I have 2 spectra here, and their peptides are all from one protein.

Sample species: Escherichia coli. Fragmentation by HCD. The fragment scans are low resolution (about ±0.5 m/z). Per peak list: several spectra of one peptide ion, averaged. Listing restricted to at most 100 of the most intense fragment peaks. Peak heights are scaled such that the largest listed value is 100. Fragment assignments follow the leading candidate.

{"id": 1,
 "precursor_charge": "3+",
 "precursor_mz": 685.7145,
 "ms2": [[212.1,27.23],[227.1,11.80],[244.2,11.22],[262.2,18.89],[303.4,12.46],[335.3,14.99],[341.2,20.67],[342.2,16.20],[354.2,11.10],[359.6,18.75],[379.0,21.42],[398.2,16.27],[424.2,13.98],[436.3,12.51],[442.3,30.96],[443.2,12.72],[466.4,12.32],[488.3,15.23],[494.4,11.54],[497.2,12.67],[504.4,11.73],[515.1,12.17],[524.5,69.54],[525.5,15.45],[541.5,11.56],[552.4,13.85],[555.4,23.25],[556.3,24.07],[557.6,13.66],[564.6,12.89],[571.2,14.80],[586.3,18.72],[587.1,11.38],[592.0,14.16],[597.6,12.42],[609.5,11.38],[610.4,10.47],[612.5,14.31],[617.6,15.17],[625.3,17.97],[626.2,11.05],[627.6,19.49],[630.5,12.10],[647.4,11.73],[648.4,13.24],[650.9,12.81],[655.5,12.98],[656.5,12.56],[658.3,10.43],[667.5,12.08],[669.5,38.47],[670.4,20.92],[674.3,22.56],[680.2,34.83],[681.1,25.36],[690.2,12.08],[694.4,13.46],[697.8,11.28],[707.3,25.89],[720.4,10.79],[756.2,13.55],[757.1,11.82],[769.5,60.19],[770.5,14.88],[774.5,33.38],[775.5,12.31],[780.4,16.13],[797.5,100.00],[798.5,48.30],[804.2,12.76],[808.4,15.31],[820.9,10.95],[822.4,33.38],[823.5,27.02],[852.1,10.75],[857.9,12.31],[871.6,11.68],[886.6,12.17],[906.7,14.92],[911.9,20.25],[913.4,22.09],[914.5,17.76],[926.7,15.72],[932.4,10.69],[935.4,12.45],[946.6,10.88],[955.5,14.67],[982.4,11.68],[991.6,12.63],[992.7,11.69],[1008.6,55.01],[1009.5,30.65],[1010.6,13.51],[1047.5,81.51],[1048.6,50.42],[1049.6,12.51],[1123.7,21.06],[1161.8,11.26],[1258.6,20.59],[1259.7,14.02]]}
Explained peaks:
ion	m/z
y4	436.3
y8	822.4
y10 +PQ	1047.5
y10 2+	524.5
y12 +PN	1258.6
b3 +RAI	341.2
b4 +T	442.3
b5 +L	555.4
b6 +N	669.5
b6 2+	335.3
b7 +Q	797.5
b9 +PN	1008.6
b11 2+ +PQ	617.6
b4-H2O	424.2
a7	769.5
b4 13C	443.2
b6 13C	670.4
b7 13C	798.5
b9 13C	1009.5
y10 13C	1048.6
y12 13C	1259.7
Top hit: RAITLNQPNPQDGVDVL(+6)AK - confident

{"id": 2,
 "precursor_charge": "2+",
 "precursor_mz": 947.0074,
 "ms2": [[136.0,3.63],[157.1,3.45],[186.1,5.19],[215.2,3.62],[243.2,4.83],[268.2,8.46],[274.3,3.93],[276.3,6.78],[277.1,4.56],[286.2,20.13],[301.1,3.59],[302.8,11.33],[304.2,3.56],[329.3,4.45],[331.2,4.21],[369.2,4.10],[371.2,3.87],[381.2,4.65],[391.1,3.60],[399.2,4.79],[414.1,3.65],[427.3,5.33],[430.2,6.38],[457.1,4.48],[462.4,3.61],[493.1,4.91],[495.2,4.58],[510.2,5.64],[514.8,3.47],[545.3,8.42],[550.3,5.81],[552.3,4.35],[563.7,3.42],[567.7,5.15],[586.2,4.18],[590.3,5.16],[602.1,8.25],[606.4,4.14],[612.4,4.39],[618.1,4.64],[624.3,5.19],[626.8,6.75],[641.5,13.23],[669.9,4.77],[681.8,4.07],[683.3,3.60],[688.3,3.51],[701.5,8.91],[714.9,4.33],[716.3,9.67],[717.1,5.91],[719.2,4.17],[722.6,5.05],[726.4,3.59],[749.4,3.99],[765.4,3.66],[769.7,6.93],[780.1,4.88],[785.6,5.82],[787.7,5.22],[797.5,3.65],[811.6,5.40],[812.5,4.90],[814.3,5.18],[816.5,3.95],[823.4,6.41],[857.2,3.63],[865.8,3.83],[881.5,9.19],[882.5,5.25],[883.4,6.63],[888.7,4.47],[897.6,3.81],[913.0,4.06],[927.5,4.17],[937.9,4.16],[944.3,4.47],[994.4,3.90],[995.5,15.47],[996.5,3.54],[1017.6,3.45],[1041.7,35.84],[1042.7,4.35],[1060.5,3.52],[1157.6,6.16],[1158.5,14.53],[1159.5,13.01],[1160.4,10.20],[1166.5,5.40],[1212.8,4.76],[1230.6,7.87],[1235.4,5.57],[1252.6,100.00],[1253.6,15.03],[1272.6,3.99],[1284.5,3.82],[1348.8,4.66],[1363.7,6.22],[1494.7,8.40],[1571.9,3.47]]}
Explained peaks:
ion	m/z
y3 +LAK	331.2
y4 +V	430.2
y5 +D	545.3
y7 +GV	701.5
y8 +D	816.5
y10 +PQ	1041.7
y12 +PN	1252.6
y12 2+	626.8
y14 +NQ	1494.7
b3 +AIT	286.2
b4 +L	399.2
b6 +NQ	641.5
b13	1348.8
y9-NH3	927.5
y13-NH3	1363.7
b3-H2O	268.2
b4-H2O	381.2
b5-H2O	495.2
b6-NH3	624.3
b10-NH3	1060.5
a2	157.1
a4	371.2
y10 13C	1042.7
y12 13C	1253.6
Top hit: AITLNQPNPQDGVDVLAK - confident

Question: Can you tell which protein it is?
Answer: Nicotinate-nucleotide--dimethylbenzimidazole phosphoribosyltransferase (cobT, P36562).

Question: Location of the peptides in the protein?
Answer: RAITLNQPNPQDGVDVLAK (220-238), AITLNQPNPQDGVDVLAK (221-238).

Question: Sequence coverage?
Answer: Coverage 5% (19/359 residues).